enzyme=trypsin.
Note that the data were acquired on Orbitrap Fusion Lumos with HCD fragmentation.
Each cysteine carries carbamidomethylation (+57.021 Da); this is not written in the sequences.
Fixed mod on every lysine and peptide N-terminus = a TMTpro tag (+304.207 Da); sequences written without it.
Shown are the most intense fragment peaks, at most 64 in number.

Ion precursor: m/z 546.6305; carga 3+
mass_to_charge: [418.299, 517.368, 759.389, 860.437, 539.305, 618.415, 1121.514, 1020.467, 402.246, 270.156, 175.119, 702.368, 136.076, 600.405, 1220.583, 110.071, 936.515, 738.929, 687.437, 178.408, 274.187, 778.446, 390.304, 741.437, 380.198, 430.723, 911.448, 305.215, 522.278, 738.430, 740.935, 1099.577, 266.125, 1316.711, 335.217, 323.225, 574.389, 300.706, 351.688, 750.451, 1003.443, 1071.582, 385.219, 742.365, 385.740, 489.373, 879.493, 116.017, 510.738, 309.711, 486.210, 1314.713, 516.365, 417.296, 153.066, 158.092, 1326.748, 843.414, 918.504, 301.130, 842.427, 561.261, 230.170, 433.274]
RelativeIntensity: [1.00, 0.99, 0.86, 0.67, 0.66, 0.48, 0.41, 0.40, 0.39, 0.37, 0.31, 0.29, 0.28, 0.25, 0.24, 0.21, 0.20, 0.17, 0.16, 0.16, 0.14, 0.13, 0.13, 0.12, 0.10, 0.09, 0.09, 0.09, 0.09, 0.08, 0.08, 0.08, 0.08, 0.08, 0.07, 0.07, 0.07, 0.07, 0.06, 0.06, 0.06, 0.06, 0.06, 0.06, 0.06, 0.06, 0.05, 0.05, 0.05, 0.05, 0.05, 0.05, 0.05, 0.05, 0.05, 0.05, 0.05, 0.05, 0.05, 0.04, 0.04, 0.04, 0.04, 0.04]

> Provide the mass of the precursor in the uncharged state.
1636.870 Da, found by subtracting 1.00728 from the m/z and multiplying the difference by 3.

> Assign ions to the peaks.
{"418.299": "b_1", "517.368": "b_2", "759.389": "y_6", "860.437": "y_7", "539.305": "y_4", "618.415": "b_3", "1121.514": "y_9", "1020.467": "y_8", "402.246": "y_3", "270.156": "y_4++", "175.119": "y_1", "702.368": "y_5", "136.076": "Imm-Y", "600.405": "b_3-H2O", "1220.583": "y_10", "110.071": "Imm-H", "936.515": "b_6", "274.187": "y_2", "778.446": "b_4", "390.304": "a_1", "380.198": "y_6++", "430.723": "y_7++", "305.215": "cleaved tag", "522.278": "y_4-NH3", "1099.577": "b_7", "266.125": "int(HQ)", "351.688": "y_5++", "750.451": "a_4", "1003.443": "y_8-NH3", "1071.582": "a_7", "385.219": "y_3-NH3", "742.365": "y_6-NH3", "489.373": "a_2", "879.493": "b_5", "510.738": "y_8++", "486.210": "int(GYHQ)", "158.092": "y_1-NH3", "843.414": "y_7-NH3", "918.504": "b_6-H2O", "301.130": "int(YH)", "842.427": "y_7-H2O", "561.261": "y_9++"}

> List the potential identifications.
LVTCTGYHQVR (prob. 99%)

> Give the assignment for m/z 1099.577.
The signal at m/z 1099.577 is annotated b_7: the first 7 residues (LVTCTGY), charge 1+.

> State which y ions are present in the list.
y1, y2, y3, y4, y5, y6, y7, y8, y9 and y10.